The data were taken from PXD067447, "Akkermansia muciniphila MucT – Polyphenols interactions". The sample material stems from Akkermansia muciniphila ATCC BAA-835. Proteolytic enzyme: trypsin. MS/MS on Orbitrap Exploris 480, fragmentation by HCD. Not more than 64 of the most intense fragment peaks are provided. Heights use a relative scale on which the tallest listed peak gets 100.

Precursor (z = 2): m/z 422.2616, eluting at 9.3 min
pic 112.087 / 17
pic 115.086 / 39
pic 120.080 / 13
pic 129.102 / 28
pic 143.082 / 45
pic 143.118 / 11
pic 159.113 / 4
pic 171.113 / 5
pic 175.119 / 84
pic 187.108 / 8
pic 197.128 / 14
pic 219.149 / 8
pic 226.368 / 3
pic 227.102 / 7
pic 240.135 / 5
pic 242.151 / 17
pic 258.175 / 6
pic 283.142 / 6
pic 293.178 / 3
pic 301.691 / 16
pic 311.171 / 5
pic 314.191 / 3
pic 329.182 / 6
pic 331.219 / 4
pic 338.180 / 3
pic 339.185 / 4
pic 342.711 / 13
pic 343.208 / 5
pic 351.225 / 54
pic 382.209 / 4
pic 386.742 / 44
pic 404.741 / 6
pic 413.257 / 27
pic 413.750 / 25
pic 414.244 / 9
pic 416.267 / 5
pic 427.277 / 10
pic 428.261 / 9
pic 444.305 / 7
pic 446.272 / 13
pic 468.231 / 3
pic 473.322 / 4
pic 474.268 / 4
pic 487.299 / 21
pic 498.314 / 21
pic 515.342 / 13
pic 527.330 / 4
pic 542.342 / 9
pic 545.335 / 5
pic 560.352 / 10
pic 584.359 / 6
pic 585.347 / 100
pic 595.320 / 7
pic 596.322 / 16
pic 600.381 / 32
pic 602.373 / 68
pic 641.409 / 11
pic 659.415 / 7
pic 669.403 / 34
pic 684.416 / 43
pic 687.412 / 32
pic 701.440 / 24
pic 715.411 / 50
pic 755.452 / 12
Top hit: AAVSALRR 99%
Mods: none
Molecular formula: C35H66N14O10
Precursor mass error: +0.0 ppm
Matched intensity: 70%
Bonds covered: 7 of 7
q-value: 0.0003
Taxon: Akkermansia muciniphila
Residues the ladder does not order: none
Peak labels: y1 (175.119) | y2 (331.219) | y3 (444.305) | y4 (515.342) | y4++ (258.175) | y5 (602.373) | y5++ (301.691) | y6 (701.440) | y6++ (351.225) | y7++ (386.742) | b2 (143.082) | b3 (242.151) | b4 (329.182) | b7 (669.403) | y2-NH3 (314.191) | y3-NH3 (427.277) | y4-NH3 (498.314) | y5-H2O (584.359) | y5-NH3 (585.347) | y5-NH3++ (293.178) | y6-NH3 (684.416) | y6-NH3++ (342.711) | y7-NH3 (755.452) | b4-H2O (311.171) | b5-H2O (382.209) | a2 (115.086) | a7 (641.409) | parent-H2O++ (413.257) | parent-NH3++ (413.750) | int. AV-CO (143.118) | int. VS-CO (159.113) | int. AV (171.113) | int. VS (187.108) | int. SALR (428.261) | immonium R-NH3 (112.087)